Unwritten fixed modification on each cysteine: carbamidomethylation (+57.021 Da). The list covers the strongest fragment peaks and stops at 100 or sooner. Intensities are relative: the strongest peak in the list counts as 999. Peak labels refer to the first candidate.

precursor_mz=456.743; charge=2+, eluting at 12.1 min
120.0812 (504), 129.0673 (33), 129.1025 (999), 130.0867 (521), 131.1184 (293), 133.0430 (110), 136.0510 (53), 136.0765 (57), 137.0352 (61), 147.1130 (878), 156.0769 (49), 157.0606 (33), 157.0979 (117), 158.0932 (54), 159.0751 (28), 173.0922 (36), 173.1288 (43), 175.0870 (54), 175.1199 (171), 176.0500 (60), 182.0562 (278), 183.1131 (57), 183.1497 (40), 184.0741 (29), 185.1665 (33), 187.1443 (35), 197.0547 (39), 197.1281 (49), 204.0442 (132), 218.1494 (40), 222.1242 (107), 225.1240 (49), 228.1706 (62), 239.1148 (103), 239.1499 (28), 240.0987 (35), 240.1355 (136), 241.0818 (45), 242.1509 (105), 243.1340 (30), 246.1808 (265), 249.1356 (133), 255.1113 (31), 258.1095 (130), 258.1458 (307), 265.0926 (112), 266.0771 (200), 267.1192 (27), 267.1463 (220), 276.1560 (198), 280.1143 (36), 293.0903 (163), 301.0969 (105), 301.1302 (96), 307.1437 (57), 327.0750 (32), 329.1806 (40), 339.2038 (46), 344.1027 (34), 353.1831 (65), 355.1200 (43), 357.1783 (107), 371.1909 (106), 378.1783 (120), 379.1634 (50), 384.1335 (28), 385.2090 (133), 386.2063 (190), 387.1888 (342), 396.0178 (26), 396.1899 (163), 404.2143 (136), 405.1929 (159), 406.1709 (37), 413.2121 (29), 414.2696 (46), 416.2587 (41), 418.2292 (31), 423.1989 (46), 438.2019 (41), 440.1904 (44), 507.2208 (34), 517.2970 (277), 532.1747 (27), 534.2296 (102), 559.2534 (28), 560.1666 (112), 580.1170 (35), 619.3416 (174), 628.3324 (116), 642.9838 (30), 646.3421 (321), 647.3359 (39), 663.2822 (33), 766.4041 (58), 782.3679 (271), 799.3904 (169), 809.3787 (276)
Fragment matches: y1-H2O+ 129.1025, y1-NH3+ 130.0867, y1+ 147.1130, a2+ 239.1499, b2-H2O+ 249.1356, y2-H2O+ 258.1458, b2+ 267.1463, y2+ 276.1560, ELQ-H2O internal 353.1831, ELQ internal 371.1909, b3-H2O+ 378.1783, y3-H2O+ 386.2063, y3-NH3+ 387.1888, b3+ 396.1899, y3+ 404.2143, y4+ 517.2970, y5-H2O+ 628.3324, y5+ 646.3421, y6-NH3+ 782.3679, y6+ 799.3904
Interpretation: LH[+15.9949]ELQEK (strong, 90%)
Formula: C39H65N11O14
Monoisotopic mass: 911.4712 Da
Bond coverage: 6 of 6
Taxon: Homo sapiens
Order taken from the database: none

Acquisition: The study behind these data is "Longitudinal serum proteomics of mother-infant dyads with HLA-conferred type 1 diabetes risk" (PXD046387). Species sampled: Homo sapiens. The sample: material: serum; clinical group: HLA-conferred type 1 diabetes risk. Protein digestion was performed with trypsin. Fragment spectra were generated by HCD and measured on Q Exactive HF.